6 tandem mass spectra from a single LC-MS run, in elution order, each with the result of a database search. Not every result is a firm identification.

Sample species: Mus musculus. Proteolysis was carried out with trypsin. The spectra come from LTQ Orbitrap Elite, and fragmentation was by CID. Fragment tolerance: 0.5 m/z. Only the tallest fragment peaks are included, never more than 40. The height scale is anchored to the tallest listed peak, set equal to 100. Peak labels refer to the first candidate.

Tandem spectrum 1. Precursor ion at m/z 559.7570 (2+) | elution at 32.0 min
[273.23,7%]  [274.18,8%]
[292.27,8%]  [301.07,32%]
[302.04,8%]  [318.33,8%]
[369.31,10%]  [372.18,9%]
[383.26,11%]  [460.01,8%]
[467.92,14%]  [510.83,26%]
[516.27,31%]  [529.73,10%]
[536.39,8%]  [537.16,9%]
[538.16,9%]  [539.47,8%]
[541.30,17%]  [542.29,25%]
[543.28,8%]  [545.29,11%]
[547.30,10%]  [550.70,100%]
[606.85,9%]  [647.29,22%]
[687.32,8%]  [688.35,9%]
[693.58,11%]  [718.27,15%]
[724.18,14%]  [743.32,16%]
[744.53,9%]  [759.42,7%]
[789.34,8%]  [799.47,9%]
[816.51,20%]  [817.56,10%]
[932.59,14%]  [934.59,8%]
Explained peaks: {"369.31": "y(2)+", "516.27": "y(3)+", "647.29": "y(4)+", "718.27": "y(5)+", "789.34": "y(6)+", "460.01": "y(7)++", "383.26": "b(4)-H2O+", "550.70": "p-H2O++"}
ID: EAEAAMFH(cam)R (prob. 75%)
Measured neutral mass: 1117.499 Da

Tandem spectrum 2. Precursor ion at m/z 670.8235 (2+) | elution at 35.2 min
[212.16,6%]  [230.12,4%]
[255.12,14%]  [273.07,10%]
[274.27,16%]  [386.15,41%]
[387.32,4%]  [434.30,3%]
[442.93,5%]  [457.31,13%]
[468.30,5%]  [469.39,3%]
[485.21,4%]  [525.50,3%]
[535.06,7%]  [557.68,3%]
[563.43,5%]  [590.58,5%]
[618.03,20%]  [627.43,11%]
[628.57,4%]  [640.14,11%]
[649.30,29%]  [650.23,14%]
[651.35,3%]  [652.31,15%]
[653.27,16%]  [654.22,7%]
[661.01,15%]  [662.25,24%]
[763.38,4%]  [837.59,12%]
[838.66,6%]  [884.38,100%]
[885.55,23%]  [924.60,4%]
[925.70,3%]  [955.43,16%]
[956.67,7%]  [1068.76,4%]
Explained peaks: {"434.30": "y(3)+", "650.23": "y(5)+", "884.38": "y(7)+", "955.43": "y(8)+", "273.07": "b(2)+", "386.15": "b(3)+", "457.31": "b(4)+", "255.12": "b(2)-H2O+", "387.32": "b(3)+ M+1", "651.35": "y(5)+ M+1", "885.55": "y(7)+ M+1"}
ID: (carb)-TQLAPHSEQMR (prob. 90%)
Formula: C54H89N19O19S
Error: +1.6 ppm
Measured neutral mass: 1339.632 Da

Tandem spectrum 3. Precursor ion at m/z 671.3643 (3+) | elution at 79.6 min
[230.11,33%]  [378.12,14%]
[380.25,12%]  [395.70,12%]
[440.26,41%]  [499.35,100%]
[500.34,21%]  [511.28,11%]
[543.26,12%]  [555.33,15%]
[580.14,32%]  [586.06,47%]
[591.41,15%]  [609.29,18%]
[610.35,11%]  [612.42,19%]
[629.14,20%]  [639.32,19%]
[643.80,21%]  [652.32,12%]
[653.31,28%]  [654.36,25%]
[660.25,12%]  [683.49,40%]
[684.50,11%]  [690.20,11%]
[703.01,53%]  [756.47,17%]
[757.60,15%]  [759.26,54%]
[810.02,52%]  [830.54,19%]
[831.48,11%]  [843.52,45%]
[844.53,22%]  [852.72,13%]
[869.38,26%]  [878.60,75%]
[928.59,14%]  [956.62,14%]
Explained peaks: {"499.35": "y(4)+", "612.42": "y(5)+", "683.49": "y(6)+", "843.52": "y(7)+", "956.62": "y(8)+", "543.26": "y(9)++", "629.14": "y(11)++", "759.26": "y(13)++", "609.29": "b(5)+", "756.47": "b(6)+", "928.59": "b(8)+", "230.11": "a(2)+", "591.41": "b(5)-H2O+ or y(10)-H2O++", "500.34": "y(4)+ M+1", "684.50": "y(6)+ M+1", "844.53": "y(7)+ M+1"}
ID: (cam)-SLHTLFGDKLC(cam)AIPNLR (prob. 40%) / SLH(cam)TLFGDKLC(cam)AIPNLR (prob. 30%)
The fragments leave the site open.
Measured neutral mass: 2011.071 Da

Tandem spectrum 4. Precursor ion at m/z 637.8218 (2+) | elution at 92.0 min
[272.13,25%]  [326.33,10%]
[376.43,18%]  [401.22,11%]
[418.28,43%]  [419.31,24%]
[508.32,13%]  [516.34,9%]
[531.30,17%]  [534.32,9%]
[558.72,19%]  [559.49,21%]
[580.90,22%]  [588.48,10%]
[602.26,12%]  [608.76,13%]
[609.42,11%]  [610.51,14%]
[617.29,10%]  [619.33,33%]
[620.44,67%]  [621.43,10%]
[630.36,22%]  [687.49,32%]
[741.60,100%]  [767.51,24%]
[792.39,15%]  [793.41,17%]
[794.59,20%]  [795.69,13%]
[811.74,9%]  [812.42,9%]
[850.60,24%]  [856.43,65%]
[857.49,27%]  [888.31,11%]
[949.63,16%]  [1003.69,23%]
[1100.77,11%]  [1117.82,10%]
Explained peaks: {"418.28": "y(3)+", "531.30": "y(4)+", "741.60": "y(6)+", "856.43": "y(7)+", "1003.69": "y(8)+", "272.13": "b(2)+", "534.32": "b(4)+", "1100.77": "b(9)+", "516.34": "b(4)-H2O+", "401.22": "b(3)-H2O+ or y(3)-NH3+"}
ID: (carb)-DLFDPIIQDR (prob. 70%)
Measured neutral mass: 1273.629 Da

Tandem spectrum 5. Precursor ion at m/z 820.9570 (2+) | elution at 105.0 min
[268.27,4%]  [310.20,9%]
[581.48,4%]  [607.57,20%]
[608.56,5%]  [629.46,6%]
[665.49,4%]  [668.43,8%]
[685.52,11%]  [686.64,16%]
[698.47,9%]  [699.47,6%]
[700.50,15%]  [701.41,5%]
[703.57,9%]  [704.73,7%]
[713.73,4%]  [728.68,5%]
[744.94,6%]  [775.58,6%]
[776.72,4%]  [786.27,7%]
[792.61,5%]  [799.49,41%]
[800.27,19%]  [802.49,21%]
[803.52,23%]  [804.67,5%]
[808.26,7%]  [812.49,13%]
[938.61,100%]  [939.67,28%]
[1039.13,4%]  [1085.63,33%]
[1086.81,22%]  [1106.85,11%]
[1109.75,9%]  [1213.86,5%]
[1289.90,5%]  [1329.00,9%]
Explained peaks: no assignments
ID: no reliable match
Measured neutral mass: 1639.899 Da

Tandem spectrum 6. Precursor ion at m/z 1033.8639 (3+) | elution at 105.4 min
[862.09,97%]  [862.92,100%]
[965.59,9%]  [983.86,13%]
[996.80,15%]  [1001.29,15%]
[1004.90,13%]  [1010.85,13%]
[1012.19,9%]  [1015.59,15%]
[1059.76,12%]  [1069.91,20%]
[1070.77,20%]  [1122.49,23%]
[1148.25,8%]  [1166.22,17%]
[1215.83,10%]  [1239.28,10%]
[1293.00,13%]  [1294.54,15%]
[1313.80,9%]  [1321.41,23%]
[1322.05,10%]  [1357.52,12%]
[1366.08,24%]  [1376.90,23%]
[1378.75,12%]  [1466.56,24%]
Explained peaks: {"983.86": "y(8)+", "862.09": "y(15)++", "1215.83": "y(22)++", "1293.00": "y(24)++", "1321.41": "y(25)++", "1376.90": "b(15)+"}
ID: APSDSGPGTSFLGSDPAWASNLFVPLPVRR picked at isotope +1 (prob. 55%)
Measured neutral mass: 3098.570 Da (M+1 peak)